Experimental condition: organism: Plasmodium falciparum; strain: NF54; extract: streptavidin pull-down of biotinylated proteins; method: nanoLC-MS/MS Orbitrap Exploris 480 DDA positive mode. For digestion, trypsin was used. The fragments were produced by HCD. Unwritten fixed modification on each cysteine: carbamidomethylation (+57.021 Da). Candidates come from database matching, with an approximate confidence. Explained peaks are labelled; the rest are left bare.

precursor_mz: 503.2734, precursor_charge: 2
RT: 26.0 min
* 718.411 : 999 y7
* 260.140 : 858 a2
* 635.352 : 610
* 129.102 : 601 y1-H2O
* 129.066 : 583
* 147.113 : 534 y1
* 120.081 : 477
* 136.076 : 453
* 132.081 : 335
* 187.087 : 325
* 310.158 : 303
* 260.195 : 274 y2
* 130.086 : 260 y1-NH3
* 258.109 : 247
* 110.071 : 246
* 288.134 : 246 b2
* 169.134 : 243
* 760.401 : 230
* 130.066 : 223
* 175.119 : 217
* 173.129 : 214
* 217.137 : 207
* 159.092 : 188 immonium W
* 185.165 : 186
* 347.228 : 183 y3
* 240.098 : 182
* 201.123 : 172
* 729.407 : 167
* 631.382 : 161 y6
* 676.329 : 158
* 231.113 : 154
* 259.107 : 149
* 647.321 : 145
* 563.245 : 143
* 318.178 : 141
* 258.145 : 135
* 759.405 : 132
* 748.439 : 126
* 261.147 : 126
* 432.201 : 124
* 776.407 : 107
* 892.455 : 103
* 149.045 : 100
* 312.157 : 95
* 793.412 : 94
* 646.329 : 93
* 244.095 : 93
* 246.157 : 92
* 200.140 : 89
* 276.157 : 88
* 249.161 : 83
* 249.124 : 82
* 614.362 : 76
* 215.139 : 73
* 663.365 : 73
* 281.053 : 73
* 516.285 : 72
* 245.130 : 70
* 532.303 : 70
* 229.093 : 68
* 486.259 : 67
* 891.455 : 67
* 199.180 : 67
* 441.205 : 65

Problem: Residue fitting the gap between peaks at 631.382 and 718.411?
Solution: Here the gap is 87.029, a match for serine (S) with its residue mass of 87.032.

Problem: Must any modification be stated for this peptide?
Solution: No, none to report.

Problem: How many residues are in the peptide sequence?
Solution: Residue count: 9.

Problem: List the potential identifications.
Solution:
  TWSGNLSLK, 0.99

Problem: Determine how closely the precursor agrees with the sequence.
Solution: Theory gives m/z 503.2718; the error is then +3.1 ppm.